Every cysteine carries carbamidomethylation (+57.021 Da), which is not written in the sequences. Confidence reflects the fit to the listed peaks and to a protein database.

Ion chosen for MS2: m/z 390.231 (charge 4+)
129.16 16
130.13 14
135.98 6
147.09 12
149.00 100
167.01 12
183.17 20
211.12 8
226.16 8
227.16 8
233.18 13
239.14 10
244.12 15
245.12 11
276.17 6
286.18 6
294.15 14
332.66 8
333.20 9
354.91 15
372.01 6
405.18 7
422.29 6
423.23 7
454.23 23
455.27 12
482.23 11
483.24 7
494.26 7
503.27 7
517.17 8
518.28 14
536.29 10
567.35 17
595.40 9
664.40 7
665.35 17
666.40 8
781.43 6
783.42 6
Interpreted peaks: y1 +K = 147.09, y2 +F = 294.15, y3 +E = 423.23, y4 +L = 536.29, y5 +K = 664.40, y5++ = 332.66, y8++ +LAD = 482.23, b6++ = 354.91, y1-H2O = 129.16, y2-H2O = 276.17, y3-H2O = 405.18, y4-H2O = 518.28, a5 = 567.35, b5 or y10++ = 595.40
Likeliest peptide: LVRPELADKLEFK (prob. 99%)
Modifications: none | Calculated monoisotopic mass: 1556.8926 Da | Cleavages seen: 7 of 12 | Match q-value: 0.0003 | Taxon: Trichodesmium erythraeum | Observed mass: 1556.895 Da | Stretches of unproven order: L1-E5, A7-D8

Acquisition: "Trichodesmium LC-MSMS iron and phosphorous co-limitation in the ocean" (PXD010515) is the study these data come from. The sample originates from Trichodesmium erythraeum IMS101. The sample: strain: IMS101. Proteolysis was carried out with trypsin. What were the spectra measured on? Orbitrap Fusion. Fragment m/z values are accurate only to about 0.5.